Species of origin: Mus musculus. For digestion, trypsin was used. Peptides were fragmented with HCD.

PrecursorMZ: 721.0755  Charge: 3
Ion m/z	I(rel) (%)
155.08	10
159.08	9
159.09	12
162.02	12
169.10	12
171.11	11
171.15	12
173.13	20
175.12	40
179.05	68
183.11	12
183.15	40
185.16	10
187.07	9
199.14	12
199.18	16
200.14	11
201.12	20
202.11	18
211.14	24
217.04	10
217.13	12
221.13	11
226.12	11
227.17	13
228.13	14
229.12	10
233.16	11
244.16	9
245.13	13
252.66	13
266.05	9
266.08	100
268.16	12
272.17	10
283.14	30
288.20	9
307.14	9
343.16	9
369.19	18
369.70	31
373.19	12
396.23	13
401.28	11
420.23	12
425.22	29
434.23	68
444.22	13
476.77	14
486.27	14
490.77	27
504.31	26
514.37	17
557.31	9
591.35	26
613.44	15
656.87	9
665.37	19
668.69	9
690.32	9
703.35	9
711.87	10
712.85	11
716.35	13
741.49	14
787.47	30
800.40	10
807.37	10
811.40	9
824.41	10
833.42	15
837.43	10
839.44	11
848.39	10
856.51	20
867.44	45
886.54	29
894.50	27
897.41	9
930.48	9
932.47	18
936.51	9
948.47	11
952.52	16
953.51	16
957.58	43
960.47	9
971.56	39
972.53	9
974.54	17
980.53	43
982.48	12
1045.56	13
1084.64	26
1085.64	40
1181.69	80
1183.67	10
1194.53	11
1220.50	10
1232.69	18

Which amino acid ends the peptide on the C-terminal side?
R, arginine.

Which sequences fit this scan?
1. RIPHFSELPLDDQVILLR | 99%

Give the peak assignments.
175.12 (y(1)) | 288.20 (y(2)) | 401.28 (y(3)) | 514.37 (y(4)) | 613.44 (y(5)) | 741.49 (y(6)) | 856.51 (y(7)) | 971.56 (y(8)) | 1084.64 (y(9)) | 1181.69 (y(10)) | 591.35 (y(10)²⁺) | 504.31 (b(4)) | 252.66 (b(4)²⁺) | 369.70 (b(6)²⁺) | 867.44 (b(7)) | 434.23 (b(7)²⁺) | 980.53 (b(8)) | 490.77 (b(8)²⁺) | 824.41 (b(14)²⁺) | 425.22 (b(7)-H2O²⁺) | 839.44 (a(7))

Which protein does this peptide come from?
Retinoic acid receptor RXR-alpha (Rxra, P28700), residues 290 to 307.

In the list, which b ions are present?
b4, b6, b7, b8 and b14.

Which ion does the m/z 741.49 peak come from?
The ion at m/z 741.49 is y(6), corresponding to the last 6 residues (QVILLR), charge 1+.

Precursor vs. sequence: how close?
Computed m/z 721.0758, giving -0.4 ppm error.